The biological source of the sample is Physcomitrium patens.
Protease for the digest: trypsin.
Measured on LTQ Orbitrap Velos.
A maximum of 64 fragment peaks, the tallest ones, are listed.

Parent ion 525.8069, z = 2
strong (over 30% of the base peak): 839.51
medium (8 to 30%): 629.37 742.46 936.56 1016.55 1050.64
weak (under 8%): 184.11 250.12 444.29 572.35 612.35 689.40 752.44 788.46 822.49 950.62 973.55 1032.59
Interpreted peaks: [(444.29, "y4"), (572.35, "y5"), (629.37, "y6"), (742.46, "y7"), (839.51, "y8"), (936.56, "y9"), (612.35, "y6-NH3"), (822.49, "y8-NH3"), (184.11, "a2")]
Proposed sequence: NPPLGQVVAR (prob. 99%)
Mods: none; Mass error: +1.0 ppm; Explained intensity: 81%; Cleavages seen: 6 of 9; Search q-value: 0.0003; Protein match: PDZ domain-containing protein (LOC112288494, A0A2K1JW17); Location: 225-234; Protein's organism: Physcomitrium patens; Order taken from the database: V7-R10